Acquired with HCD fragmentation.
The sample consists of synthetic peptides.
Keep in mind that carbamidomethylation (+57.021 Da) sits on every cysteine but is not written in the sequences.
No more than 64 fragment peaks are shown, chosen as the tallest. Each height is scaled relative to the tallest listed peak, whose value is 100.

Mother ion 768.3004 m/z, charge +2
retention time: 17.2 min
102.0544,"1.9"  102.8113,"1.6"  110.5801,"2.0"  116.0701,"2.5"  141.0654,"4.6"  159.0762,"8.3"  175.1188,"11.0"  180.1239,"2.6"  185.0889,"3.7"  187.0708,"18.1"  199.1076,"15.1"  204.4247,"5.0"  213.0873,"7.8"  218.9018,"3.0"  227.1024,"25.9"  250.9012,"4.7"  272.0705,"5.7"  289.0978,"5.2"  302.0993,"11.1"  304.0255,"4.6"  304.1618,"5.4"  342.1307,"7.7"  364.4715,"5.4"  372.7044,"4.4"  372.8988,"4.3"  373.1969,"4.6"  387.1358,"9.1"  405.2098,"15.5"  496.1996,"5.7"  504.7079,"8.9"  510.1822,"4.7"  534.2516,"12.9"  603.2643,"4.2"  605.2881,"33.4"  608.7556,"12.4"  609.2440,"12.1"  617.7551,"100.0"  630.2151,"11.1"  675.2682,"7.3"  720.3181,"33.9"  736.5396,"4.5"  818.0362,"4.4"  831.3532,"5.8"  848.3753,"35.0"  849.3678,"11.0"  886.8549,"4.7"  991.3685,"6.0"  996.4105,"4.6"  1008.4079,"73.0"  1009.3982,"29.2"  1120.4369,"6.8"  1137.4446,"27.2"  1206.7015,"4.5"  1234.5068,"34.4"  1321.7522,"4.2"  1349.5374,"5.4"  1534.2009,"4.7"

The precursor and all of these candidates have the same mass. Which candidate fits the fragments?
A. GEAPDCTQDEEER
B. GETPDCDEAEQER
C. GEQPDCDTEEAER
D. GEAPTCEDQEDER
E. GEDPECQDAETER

Final answer: E, GEDPECQDAETER.

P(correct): 99%
Identified fragments: 102.05 -> imm E, 159.08 -> a2, 175.12 -> y1, 187.07 -> b2, 199.11 -> int(PE-CO), 213.09 -> int(DP), 227.10 -> int(PE), 289.10 -> int(CQ), 302.10 -> b3, 304.16 -> y2, 342.13 -> int(EDP), 387.14 -> int(PEC), 405.21 -> y3, 496.20 -> y8-NH3²⁺, 504.71 -> y8²⁺, 510.18 -> b5-H2O, 534.25 -> y4, 605.29 -> y5, 608.76 -> y10-H2O²⁺, 609.24 -> y10-NH3²⁺, 617.76 -> y10²⁺, 630.22 -> int(PECQD), 675.27 -> y11²⁺, 720.32 -> y6, 831.35 -> y7-NH3, 848.38 -> y7, 991.37 -> y8-NH3, 1008.41 -> y8, 1137.44 -> y9, 1234.51 -> y10, 1349.54 -> y11